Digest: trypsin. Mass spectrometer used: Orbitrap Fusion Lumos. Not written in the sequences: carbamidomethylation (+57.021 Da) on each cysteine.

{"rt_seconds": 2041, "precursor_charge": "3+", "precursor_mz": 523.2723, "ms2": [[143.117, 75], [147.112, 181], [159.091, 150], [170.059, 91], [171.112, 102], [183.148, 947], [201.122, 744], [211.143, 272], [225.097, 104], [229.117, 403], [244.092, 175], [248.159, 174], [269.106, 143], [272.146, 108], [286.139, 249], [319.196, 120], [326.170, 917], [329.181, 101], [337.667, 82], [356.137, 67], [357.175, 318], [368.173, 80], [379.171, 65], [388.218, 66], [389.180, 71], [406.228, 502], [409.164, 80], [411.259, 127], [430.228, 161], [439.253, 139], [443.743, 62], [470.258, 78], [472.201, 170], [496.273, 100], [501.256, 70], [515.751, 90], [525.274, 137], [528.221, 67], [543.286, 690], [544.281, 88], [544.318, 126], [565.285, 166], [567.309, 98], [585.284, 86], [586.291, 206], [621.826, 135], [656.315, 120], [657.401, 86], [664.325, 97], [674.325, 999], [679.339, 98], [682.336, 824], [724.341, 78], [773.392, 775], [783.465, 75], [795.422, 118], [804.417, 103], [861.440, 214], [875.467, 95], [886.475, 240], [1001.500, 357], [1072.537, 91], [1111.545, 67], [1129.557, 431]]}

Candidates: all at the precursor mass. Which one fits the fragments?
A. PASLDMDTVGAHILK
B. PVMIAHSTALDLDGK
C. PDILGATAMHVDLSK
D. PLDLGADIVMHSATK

D, which is PLDLGADIVMHSATK.

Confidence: confident
Interpreted peaks:
mz,ion
147.112,y1
248.159,y2
319.196,y3
406.228,y4
543.286,y5
272.146,y5^2+
674.325,y6
337.667,y6^2+
773.392,y7
886.475,y8
443.743,y8^2+
1001.500,y9
501.256,y9^2+
1072.537,y10
1129.557,y11
565.285,y11^2+
621.826,y12^2+
679.339,y13^2+
211.143,b2
326.170,b3
439.253,b4
496.273,b5
567.309,b6
682.336,b7
795.422,b8
388.218,y4-18
525.274,y5-18
656.315,y6-18
1111.545,y11-18
664.325,b7-18
183.148,a2
411.259,a4
143.117,LG-28 internal
171.112,LG internal
201.122,LD-28 internal
225.097,HS internal
229.117,LD internal
244.092,GAD internal
269.106,MH internal
286.139,DLG internal
356.137,MHS internal
357.175,DLGA internal
368.173,VMH internal